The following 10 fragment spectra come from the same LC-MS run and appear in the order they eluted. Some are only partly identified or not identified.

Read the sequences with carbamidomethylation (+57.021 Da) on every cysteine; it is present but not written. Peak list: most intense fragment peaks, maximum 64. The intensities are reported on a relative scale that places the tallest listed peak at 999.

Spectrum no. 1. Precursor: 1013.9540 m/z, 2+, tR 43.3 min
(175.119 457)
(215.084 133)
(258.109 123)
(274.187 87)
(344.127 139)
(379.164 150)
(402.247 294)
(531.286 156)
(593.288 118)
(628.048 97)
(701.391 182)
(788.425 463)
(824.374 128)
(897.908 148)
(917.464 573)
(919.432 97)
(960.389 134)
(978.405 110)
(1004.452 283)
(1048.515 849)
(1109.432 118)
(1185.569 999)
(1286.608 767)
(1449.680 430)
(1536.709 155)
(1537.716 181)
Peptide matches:
1. MTEQSYTHMESGLEQVR as its M+1 isotope (almost certain, 99%)
Modifications: none | Theoretical neutral mass: 2024.8932 Da | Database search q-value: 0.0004
Peak annotations:
- 175.119: y1
- 274.187: y2
- 402.247: y3
- 531.286: y4
- 701.391: y6
- 788.425: y7
- 917.464: y8
- 1048.515: y9
- 1185.569: y10
- 593.288: y10²⁺
- 1286.608: y11
- 1449.680: y12
- 1536.709: y13
- 978.405: b8
- 1109.432: b9
- 824.374: y14-NH3²⁺
- 215.084: b2-H2O
- 344.127: b3-H2O
- 960.389: b8-H2O
- 1004.452: p-H2O²⁺
- 258.109: int(EQ)
- 379.164: int(QSY)
- 1537.716: y13 isotope

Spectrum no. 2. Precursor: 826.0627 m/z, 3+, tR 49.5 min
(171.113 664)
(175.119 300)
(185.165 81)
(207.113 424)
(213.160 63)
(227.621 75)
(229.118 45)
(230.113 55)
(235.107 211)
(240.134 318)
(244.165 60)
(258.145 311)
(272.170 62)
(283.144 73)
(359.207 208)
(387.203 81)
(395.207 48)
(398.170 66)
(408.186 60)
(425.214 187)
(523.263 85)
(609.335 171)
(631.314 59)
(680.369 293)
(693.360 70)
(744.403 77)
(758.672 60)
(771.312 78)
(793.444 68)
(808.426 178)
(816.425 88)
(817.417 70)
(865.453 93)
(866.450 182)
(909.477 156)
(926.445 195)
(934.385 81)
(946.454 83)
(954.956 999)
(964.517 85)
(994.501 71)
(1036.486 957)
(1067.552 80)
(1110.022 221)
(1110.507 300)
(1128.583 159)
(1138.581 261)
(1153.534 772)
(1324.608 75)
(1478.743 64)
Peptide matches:
1. AVSFYGGCRPQN[Deamidated]AGTTQAALSYR (highly likely, 95%)
Modifications: deamidation on N12 | Theoretical neutral mass: 2475.1601 Da
Peak annotations:
- 175.119: y1
- 425.214: y3
- 609.335: y5
- 680.369: y6
- 808.426: y7
- 909.477: y8
- 1067.552: y10
- 1138.581: y11
- 1478.743: y14
- 926.445: y17²⁺
- 954.956: y18²⁺
- 1036.486: y19²⁺
- 1110.022: y20²⁺
- 1153.534: y21²⁺
- 171.113: b2
- 258.145: b3
- 408.186: y3-NH3
- 946.454: y18-NH3²⁺
- 240.134: b3-H2O
- 387.203: b4-H2O
- 207.113: int(SF-CO)
- 230.113: int(TQ)
- 235.107: int(SF)
- 398.170: int(SFY)

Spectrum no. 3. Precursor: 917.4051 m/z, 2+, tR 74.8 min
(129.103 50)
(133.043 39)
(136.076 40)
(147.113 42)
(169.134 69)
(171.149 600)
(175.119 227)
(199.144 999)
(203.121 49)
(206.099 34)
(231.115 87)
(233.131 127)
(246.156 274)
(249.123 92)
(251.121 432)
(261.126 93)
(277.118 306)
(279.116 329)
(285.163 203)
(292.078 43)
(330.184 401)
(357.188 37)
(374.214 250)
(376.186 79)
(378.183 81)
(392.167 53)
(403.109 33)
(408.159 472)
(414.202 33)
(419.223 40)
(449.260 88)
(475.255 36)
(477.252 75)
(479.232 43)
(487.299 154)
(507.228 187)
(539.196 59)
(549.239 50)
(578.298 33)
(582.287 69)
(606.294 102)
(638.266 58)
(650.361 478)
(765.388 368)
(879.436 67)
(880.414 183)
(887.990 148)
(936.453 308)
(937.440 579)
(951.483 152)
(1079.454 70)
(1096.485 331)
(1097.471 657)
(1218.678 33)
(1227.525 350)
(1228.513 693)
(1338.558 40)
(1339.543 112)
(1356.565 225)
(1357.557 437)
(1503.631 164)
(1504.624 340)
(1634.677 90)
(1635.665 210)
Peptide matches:
1. VVMFEMCGN[Deamidated]DYLQAR (almost certain, 98%)
Modifications: deamidation on N9 | Theoretical neutral mass: 1832.7896 Da | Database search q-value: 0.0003
Peak annotations:
- 175.119: y1
- 246.156: y2
- 374.214: y3
- 487.299: y4
- 650.361: y5
- 765.388: y6
- 880.414: y7
- 937.440: y8
- 1097.471: y9
- 549.239: y9²⁺
- 1228.513: y10
- 1357.557: y11
- 1504.624: y12
- 1635.665: y13
- 199.144: b2
- 330.184: b3
- 477.252: b4
- 606.294: b5
- 357.188: y3-NH3
- 1079.454: y9-H2O
- 1339.543: y11-H2O
- 171.149: a2
- 449.260: a4
- 578.298: a5
- 203.121: int(VM-CO)
- 231.115: int(VM)
- 249.123: int(FE-CO)
- 251.121: int(MF-CO)
- 277.118: int(FE)
- 279.116: int(MF)
- 292.078: int(MC)
- 378.183: int(VMF)
- 408.159: int(MFE)
- 507.228: int(VMFE)
- 539.196: int(MFEM)
- 133.043: immonium C(cam)
- 136.076: immonium Y

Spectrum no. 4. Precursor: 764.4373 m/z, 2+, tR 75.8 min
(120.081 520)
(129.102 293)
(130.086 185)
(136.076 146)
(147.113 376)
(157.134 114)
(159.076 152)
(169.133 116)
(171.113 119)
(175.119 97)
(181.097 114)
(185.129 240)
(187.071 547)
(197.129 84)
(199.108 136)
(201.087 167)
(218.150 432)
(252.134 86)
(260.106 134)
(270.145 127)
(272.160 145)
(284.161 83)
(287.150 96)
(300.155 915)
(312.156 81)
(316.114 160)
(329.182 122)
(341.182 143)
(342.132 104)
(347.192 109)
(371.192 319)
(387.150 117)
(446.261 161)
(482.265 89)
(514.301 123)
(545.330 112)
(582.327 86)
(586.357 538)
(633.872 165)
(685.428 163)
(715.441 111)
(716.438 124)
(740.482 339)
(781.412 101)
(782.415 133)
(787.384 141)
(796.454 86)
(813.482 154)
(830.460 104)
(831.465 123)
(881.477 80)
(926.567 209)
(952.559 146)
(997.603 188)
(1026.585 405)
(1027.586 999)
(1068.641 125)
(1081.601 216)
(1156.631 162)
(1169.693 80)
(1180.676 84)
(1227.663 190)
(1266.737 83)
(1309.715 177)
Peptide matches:
1. FRLPILPDEVEAK as its M+1 isotope (almost certain, 99%)
Modifications: none | Theoretical neutral mass: 1525.8504 Da | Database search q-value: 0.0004
Peak annotations:
- 147.113: y1
- 218.150: y2
- 347.192: y3
- 446.261: y4
- 787.384: y7
- 740.482: b6
- 952.559: b8
- 1081.601: b9
- 1180.676: b10
- 1309.715: b11
- 129.102: y1-H2O
- 130.086: y1-NH3
- 329.182: y3-H2O
- 287.150: b2-NH3
- 582.327: b10-NH3²⁺
- 300.155: int(VEA)
- 342.132: int(PDE)
- 120.081: immonium F

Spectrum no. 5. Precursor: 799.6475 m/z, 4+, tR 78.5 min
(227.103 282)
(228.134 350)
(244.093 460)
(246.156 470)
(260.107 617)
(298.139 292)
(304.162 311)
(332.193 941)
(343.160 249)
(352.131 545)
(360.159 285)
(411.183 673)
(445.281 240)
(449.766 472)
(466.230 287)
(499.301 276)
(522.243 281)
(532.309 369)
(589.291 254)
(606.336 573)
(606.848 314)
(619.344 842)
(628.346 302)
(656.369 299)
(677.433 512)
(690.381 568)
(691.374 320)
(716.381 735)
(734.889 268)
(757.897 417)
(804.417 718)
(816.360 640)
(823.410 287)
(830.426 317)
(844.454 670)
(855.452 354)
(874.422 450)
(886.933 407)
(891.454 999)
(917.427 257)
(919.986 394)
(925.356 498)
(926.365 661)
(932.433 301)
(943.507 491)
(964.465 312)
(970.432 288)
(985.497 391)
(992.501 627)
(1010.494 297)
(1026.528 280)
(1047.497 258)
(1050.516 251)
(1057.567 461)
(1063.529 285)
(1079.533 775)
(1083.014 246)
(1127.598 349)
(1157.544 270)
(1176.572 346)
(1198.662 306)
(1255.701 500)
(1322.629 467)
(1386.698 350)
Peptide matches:
1. MGYVAGPKPLLAGMQMVQDQSTSNASSIGQK as its M+1 isotope (more likely than not, 80%)
2. MGYVAGPKPLVAAMQMVQDQSTSNASSIGQK as its M+1 isotope (less likely, 20%)
Peak annotations, assuming the first:
- 332.193: y3
- 445.281: y4
- 532.309: y5
- 619.344: y6
- 690.381: y7
- 891.454: y9
- 992.501: y10
- 1079.533: y11
- 1322.629: y13
- 970.432: y18²⁺
- 352.131: b3
- 522.243: b5
- 804.417: b8
- 1198.662: b12
- 1255.701: b13
- 628.346: b13²⁺
- 757.897: b15²⁺
- 823.410: b16²⁺
- 874.422: y9-NH3
- 985.497: b19-H2O²⁺
- 228.134: int(VAG)
- 260.107: int(AGM)
- 343.160: int(VQD)

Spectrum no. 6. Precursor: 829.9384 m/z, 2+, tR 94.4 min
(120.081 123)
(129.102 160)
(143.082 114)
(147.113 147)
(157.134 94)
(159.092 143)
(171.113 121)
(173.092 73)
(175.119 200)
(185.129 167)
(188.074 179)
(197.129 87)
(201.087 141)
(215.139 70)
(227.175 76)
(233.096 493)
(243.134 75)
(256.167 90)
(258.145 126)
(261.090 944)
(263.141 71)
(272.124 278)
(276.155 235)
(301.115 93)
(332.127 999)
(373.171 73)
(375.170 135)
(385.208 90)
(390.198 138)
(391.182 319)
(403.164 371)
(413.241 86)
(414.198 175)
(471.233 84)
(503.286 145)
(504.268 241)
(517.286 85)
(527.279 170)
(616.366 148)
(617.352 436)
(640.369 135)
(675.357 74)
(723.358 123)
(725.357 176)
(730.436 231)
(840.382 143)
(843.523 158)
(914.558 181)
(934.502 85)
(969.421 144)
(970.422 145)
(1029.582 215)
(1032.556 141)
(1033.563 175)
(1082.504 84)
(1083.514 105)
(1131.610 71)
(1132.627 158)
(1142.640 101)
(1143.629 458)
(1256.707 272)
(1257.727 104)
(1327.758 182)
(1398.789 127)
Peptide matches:
1. MEAALNDALILIN[Deamidated]EK (almost certain, 98%)
Modifications: deamidation on N13 | Theoretical neutral mass: 1657.8597 Da | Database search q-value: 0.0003
Peak annotations:
- 147.113: y1
- 276.155: y2
- 391.182: y3
- 504.268: y4
- 617.352: y5
- 730.436: y6
- 843.523: y7
- 914.558: y8
- 1029.582: y9
- 1143.629: y10
- 1256.707: y11
- 1327.758: y12
- 1398.789: y13
- 261.090: b2
- 332.127: b3
- 403.164: b4
- 129.102: y1-H2O
- 258.145: y2-H2O
- 373.171: y3-H2O
- 233.096: a2
- 375.170: a4
- 143.082: int(AA)
- 157.134: int(AL-CO)
- 173.092: int(EA-CO)
- 185.129: int(AL)
- 201.087: int(EA)
- 227.175: int(LI)
- 256.167: int(AAL)
- 272.124: int(EAA)
- 301.115: int(NDA)
- 385.208: int(EAAL)
- 413.241: int(DALI)
- 414.198: int(ALND)

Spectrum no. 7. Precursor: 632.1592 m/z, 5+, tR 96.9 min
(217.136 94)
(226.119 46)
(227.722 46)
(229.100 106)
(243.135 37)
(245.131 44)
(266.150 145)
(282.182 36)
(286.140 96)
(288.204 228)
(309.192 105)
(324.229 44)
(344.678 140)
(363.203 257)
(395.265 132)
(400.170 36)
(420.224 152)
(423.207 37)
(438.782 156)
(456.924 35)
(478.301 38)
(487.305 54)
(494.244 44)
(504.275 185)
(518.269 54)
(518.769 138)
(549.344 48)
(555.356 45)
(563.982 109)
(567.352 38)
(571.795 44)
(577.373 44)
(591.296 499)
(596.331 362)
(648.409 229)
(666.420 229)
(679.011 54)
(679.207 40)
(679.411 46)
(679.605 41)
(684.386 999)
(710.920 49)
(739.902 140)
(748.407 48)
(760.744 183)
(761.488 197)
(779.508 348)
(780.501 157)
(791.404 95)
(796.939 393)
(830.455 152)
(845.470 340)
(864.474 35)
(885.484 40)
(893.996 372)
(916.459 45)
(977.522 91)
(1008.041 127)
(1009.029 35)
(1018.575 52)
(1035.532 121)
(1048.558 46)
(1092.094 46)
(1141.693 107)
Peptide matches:
1. APLLATVLPPPAPMPPPQPVVRPISDSELR as its M+1 isotope (almost certain, 99%)
Modifications: none | Theoretical neutral mass: 3154.7577 Da | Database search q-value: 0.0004
Peak annotations:
- 288.204: y2
- 504.275: y4
- 684.386: y12²⁺
- 748.407: y13²⁺
- 796.939: y14²⁺
- 845.470: y15²⁺
- 563.982: y15³⁺
- 893.996: y16²⁺
- 596.331: y16³⁺
- 1008.041: y18²⁺
- 1092.094: y20²⁺
- 760.744: y21³⁺
- 282.182: b3
- 395.265: b4
- 567.352: b6
- 666.420: b7
- 779.508: b8
- 1141.693: b12
- 739.902: y13-NH3²⁺
- 885.484: y16-NH3²⁺
- 549.344: b6-H2O
- 648.409: b7-H2O
- 761.488: b8-H2O
- 226.119: int(PQ)
- 229.100: int(PM)
- 243.135: int(EL)
- 266.150: int(PPA)
- 324.229: int(PLL)
- 363.203: int(PPPA)
- 420.224: int(PPPQ)
- 423.207: int(PMPP)
- 494.244: int(PPAPM)
- 591.296: int(PPPAPM)

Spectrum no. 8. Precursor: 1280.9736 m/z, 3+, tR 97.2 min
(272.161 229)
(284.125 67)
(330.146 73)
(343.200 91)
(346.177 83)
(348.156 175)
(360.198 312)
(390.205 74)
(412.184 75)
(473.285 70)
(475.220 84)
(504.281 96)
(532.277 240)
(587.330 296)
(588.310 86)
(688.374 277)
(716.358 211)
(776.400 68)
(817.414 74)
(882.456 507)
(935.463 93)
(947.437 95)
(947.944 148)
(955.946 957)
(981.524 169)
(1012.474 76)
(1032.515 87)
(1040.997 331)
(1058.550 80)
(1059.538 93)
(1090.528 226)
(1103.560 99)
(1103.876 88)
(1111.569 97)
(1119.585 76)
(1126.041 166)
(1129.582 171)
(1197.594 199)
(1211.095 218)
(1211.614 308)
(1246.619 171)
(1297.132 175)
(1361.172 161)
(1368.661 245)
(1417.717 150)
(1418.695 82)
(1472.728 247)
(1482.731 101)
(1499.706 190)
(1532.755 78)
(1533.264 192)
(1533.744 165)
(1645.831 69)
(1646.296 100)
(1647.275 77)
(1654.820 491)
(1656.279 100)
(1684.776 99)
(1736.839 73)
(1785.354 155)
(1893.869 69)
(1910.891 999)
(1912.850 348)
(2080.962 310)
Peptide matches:
1. LASPYPFTELQTAGLAVGLPEGQMGNSEVGHTNIGAGR as its M+1 isotope (almost certain, 99%)
Modifications: none | Theoretical neutral mass: 3838.8948 Da | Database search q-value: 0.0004
Peak annotations:
- 360.198: y4
- 473.285: y5
- 587.330: y6
- 688.374: y7
- 882.456: y9
- 981.524: y10
- 1197.594: y12
- 1368.661: y14
- 1499.706: y15
- 1684.776: y17
- 1910.891: y19
- 955.946: y19²⁺
- 1012.474: y20²⁺
- 2080.962: y21
- 1040.997: y21²⁺
- 1090.528: y22²⁺
- 1126.041: y23²⁺
- 1211.095: y25²⁺
- 1246.619: y26²⁺
- 1297.132: y27²⁺
- 1361.172: y28²⁺
- 1417.717: y29²⁺
- 1532.755: y31²⁺
- 1654.820: y33²⁺
- 272.161: b3
- 532.277: b5
- 776.400: b7
- 1119.585: b10
- 1893.869: y19-NH3
- 947.437: y19-NH3²⁺
- 1645.831: y33-H2O²⁺
- 1646.296: y33-NH3²⁺
- 504.281: a5
- 284.125: int(PEG)
- 330.146: int(SPY-H2O)
- 343.200: int(LQT)
- 346.177: int(PFT)
- 348.156: int(SPY)
- 412.184: int(PEGQ)
- 475.220: int(PFTE)
- 716.358: int(PFTELQ)
- 947.944: y19-NH3²⁺ isotope
- 1533.264: y31²⁺ isotope

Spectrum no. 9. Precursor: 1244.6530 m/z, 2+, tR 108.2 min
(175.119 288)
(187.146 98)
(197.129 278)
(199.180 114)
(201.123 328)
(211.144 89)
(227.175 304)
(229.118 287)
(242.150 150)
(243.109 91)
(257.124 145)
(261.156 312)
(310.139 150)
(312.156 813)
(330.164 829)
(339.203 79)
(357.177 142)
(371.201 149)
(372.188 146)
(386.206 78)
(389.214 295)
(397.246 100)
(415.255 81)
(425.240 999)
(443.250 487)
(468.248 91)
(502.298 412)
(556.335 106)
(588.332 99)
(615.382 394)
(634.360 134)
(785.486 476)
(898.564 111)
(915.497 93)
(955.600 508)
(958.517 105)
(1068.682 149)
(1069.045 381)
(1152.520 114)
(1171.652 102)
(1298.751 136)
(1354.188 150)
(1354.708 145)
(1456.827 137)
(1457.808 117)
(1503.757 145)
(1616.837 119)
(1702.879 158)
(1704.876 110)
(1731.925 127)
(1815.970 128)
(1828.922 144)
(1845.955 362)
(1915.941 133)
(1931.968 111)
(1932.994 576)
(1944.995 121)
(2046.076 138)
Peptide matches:
1. DLTIISNN[Deamidated]CGTTELGLGILLQNK (more likely than not, 70%)
2. DLTIISN[Deamidated]NCGTTELGLGILLQNK (less likely, 25%)
Peak annotations, assuming the first:
- 261.156: y2
- 389.214: y3
- 502.298: y4
- 615.382: y5
- 785.486: y7
- 898.564: y8
- 955.600: y9
- 1068.682: y10
- 1298.751: y12
- 1456.827: y14
- 1616.837: y15
- 1731.925: y16
- 1845.955: y17
- 1932.994: y18
- 2046.076: y19
- 229.118: b2
- 330.164: b3
- 443.250: b4
- 556.335: b5
- 371.201: y3-H2O
- 372.188: y3-NH3
- 1828.922: y17-NH3
- 1915.941: y18-NH3
- 312.156: b3-H2O
- 425.240: b4-H2O
- 201.123: a2
- 415.255: a4
- 199.180: int(II-CO)
- 227.175: int(II)
- 242.150: int(LQ)
- 243.109: int(QN)

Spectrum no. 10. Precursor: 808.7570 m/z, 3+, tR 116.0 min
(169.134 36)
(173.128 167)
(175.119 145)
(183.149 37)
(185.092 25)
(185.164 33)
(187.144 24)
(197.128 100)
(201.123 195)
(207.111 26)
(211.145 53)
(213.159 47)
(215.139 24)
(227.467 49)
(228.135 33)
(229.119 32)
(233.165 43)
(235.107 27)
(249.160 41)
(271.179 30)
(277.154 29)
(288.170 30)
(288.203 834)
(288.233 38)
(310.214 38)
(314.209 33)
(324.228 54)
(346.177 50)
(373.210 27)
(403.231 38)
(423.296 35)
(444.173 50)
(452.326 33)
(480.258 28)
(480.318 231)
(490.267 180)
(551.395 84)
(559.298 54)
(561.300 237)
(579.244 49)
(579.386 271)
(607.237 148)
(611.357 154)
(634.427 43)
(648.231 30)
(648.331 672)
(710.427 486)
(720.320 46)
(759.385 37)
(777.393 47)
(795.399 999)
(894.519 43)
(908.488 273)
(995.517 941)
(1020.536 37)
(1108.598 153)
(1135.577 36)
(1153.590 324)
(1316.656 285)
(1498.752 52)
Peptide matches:
1. VPLLGVMPSSN[Deamidated]GYISLFSASDLR (highly likely, 90%)
Modifications: deamidation on N11 | Theoretical neutral mass: 2423.2406 Da
Peak annotations:
- 175.119: y1
- 288.203: y2
- 403.231: y3
- 490.267: y4
- 561.300: y5
- 648.331: y6
- 795.399: y7
- 908.488: y8
- 995.517: y9
- 1108.598: y10
- 197.128: b2
- 310.214: b3
- 423.296: b4
- 480.318: b5
- 579.386: b6
- 710.427: b7
- 894.519: b9
- 1153.590: b12
- 1316.656: b13
- 271.179: y2-NH3
- 777.393: y7-H2O
- 1135.577: b12-H2O
- 1498.752: b15-H2O
- 169.134: a2
- 452.326: a5
- 551.395: a6
- 173.128: int(IS-CO)
- 183.149: int(PL-CO)
- 185.092: int(PS)
- 201.123: int(IS)
- 207.111: int(FS-CO)
- 211.145: int(PL)
- 229.119: int(DL)
- 235.107: int(FS)
- 249.160: int(YI-CO)
- 277.154: int(YI)
- 314.209: int(ISL)
- 324.228: int(PLL)
- 444.173: int(PSSN[Deamidated]G)
- 607.237: int(PSSN[Deamidated]GY)
- 611.357: int(PLLGVM)

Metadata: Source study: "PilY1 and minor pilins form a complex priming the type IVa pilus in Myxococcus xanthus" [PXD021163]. The analysed material came from Myxococcus xanthus DK 1622. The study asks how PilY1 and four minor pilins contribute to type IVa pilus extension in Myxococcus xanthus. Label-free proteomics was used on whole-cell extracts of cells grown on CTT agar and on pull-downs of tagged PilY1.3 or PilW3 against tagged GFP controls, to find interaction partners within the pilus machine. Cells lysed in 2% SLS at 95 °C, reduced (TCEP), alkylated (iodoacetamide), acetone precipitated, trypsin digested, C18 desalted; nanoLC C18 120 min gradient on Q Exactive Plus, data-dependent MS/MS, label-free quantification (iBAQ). The sample: strain: DK1622 derivative. Digestion protease: trypsin.